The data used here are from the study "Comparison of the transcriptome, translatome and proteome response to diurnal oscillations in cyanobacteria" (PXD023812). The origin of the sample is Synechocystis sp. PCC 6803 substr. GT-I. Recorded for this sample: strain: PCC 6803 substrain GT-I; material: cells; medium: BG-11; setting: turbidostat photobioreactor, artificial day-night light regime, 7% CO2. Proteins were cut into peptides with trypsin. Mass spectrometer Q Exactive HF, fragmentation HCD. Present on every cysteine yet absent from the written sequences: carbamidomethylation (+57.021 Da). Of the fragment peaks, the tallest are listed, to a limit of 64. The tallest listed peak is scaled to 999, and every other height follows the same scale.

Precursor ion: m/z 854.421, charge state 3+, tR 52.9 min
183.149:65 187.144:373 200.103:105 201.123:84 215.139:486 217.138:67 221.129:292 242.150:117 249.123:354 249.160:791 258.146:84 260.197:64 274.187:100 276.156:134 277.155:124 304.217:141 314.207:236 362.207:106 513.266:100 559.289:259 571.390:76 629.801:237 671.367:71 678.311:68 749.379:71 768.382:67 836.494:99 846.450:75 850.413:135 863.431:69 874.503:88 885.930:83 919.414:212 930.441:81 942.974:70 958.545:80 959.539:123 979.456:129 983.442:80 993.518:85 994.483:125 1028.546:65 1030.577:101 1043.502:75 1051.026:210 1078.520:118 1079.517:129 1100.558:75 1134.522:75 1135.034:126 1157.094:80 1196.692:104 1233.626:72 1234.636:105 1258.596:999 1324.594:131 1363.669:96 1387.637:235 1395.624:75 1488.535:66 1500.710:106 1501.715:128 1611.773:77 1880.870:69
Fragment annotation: y(2) +EK (276.156); y(7) (919.414); y(10) +PEI (1258.596); y(10)²⁺ (629.801); y(11) +E (1387.637); y(12) +L (1500.710); y(14)²⁺ +AQ (850.413); y(15)²⁺ +A (885.930); y(18)²⁺ +SDI (1043.502); b(2) +YL (277.155); b(6) (678.311); y(2)-H2O (258.146); b(20)-NH3²⁺ (1135.034); a(2) (249.160); y(12) 13C (1501.715)
Candidate sequences:
1. YLQASDIAAQLEPEIHYEVDEK: good
Mods: none
Molecular formula: C114H173N27O40
Cleavages seen: 10 of 21
Precursor neutral mass: 2560.241 Da